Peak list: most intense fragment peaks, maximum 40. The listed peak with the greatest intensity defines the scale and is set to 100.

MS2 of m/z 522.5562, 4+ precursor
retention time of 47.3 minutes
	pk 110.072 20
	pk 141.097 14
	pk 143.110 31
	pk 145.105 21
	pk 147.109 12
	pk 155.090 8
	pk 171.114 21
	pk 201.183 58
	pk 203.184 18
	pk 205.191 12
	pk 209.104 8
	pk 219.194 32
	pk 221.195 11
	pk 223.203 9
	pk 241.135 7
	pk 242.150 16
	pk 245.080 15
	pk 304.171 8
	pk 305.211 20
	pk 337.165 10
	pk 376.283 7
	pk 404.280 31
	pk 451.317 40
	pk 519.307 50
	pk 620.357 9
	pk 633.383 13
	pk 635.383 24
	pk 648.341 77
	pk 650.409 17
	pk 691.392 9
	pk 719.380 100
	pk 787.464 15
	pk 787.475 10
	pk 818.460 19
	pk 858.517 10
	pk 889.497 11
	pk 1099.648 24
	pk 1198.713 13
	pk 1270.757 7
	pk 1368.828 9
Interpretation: [iTRAQ8plex]-VDEAVAVLQAHQAK[iTRAQ8plex] 99%
Mods: an iTRAQ 8-plex tag on the N-terminus and an iTRAQ 8-plex tag on K14
Molecular formula: C78[13C]14H155N25[15N]2O27
Precursor mass error: -1.9 ppm
Intensity explained: 66%
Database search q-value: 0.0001
Annotated peaks: [(110.072, "imm(H)"), (171.114, "int. AV"), (209.104, "int. AH"), (242.150, "int. LQ"), (305.211, "whole tag"), (376.283, "a1"), (404.280, "b1"), (451.317, "y1"), (519.307, "b2"), (620.357, "a3"), (633.383, "y3-NH3"), (635.383, "y9²⁺"), (648.341, "b3"), (650.409, "y3"), (691.392, "a4"), (719.380, "b4"), (787.475, "y4"), (818.460, "b5"), (858.517, "y5"), (889.497, "b6"), (1099.648, "y7"), (1198.713, "y8"), (1368.828, "y10")]

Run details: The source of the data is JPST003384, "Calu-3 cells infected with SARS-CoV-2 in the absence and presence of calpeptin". The analysed material came from Homo sapiens. The protease used was trypsin. Data were collected on TripleTOF 5600.